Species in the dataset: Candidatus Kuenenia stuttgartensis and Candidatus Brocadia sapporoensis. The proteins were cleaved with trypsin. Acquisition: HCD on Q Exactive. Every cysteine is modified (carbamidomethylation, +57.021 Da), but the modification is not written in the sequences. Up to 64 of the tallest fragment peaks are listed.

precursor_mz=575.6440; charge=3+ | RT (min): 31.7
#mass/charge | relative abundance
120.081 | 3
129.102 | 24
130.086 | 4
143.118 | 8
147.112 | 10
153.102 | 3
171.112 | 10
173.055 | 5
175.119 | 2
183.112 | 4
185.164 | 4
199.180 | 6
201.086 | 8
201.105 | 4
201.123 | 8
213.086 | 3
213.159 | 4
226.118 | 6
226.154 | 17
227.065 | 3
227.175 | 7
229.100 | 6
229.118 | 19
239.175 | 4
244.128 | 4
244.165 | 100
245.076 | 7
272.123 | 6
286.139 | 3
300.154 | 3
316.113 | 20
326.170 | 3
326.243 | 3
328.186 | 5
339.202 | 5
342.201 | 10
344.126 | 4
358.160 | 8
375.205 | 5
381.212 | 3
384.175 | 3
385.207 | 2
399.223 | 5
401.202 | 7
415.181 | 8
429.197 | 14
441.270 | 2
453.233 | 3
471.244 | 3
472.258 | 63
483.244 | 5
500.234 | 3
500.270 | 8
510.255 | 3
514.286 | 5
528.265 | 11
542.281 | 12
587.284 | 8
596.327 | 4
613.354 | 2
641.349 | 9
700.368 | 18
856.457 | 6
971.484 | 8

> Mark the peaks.
mz,ion
147.112,y1
244.165,y2
375.205,y3
472.258,y4
587.284,y5
700.368,y6
856.457,y8
971.484,y9
171.112,b2
300.154,b3
415.181,b4
528.265,b5
641.349,b6
129.102,y1-H2O
130.086,y1-NH3
226.154,y2-H2O
153.102,b2-H2O
510.255,b5-H2O
143.118,a2
500.270,a5
613.354,a6
173.055,int DG
185.164,int VL-CO
199.180,int LL-CO
201.086,int AE
201.105,int PM-CO
201.123,int DL-CO
213.086,int DP
213.159,int VL
227.065,int ED-H2O
227.175,int LL
229.100,int PM
229.118,int DL
245.076,int ED
272.123,int DGV
286.139,int IDG
316.113,int AED
326.170,int LDP
328.186,int VLD
342.201,int DLL
344.126,int DPM
358.160,int EDL
385.207,int IDGV
399.223,int LIDG
429.197,int AEDL
471.244,int EDLL

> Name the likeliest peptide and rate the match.
VAEDLLIDGVLDPMPK
Conf.: confident, 99%

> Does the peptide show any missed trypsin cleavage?
No.

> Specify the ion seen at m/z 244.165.
The peak at m/z 244.165 is assigned to y2, which represents the last 2 residues (PK), charge 1+.